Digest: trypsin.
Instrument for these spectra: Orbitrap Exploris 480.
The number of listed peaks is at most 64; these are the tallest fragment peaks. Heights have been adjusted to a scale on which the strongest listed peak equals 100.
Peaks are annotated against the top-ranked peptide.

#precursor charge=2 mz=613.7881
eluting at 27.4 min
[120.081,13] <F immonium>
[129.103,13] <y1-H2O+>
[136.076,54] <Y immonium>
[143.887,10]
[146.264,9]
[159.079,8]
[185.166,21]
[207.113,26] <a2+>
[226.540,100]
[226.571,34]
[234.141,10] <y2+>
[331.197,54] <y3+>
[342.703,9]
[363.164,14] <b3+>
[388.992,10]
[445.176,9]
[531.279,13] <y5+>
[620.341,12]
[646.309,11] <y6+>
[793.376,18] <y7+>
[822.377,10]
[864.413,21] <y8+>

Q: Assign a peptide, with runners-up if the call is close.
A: YAQAFDAEPSK (confidence 0.99)

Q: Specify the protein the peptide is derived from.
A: Phosphoenolpyruvate carboxykinase (ATP) (DAEQUDRAFT_739551, A0A165NP24, Daedalea quercina), residues 17 to 27 (not unique: other genes encoding it, 1).

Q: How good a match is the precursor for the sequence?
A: The m/z calculates to 613.7880, so the error is +0.1 ppm.

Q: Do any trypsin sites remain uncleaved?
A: The peptide contains none.

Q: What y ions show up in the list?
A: y2, y3, y5, y6, y7 and y8.